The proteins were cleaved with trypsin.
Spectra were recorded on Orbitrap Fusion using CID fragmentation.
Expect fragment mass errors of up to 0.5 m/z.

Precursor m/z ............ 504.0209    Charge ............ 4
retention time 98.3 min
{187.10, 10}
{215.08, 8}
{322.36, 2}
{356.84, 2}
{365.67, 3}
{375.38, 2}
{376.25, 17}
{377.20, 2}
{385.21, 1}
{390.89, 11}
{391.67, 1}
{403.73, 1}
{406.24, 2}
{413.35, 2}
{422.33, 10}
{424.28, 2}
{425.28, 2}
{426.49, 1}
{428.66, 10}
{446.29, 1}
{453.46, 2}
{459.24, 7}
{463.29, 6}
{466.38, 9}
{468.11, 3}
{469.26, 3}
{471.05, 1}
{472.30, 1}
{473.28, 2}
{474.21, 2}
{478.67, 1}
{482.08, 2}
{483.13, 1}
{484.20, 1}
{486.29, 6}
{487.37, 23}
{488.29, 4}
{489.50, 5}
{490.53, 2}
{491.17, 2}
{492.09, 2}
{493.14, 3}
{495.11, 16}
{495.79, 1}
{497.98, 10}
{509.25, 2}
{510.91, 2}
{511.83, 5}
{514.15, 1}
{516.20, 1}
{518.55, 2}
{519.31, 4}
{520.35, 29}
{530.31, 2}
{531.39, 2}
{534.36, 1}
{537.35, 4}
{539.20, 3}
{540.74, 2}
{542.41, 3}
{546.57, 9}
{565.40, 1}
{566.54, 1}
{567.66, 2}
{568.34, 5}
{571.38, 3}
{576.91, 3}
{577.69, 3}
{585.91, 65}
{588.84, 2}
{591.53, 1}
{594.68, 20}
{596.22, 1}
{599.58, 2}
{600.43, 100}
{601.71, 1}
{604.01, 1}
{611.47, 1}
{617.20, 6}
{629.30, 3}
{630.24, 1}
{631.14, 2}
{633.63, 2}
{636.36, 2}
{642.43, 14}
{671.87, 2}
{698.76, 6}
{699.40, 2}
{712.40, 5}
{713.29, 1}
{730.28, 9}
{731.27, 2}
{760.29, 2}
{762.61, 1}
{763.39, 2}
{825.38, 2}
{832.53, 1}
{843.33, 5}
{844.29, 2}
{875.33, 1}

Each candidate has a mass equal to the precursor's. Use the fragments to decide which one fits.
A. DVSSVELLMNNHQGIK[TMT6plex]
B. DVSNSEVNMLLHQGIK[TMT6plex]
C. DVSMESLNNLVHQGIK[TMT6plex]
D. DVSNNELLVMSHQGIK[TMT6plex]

A fits best.

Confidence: very strong, 99%
Annotation:
187.10	a2+
215.08	b2+
376.25	y1+
377.20	y1+ isotope
390.89	y8+++
422.33	b8++
428.66	y9+++
466.38	y10+++
520.35	y7++
546.57	y3+
585.91	y8++
600.43	y14+++
617.20	b6+
642.43	y9++
730.28	b7+
731.27	b7+ isotope
843.33	b8+
844.29	b8+ isotope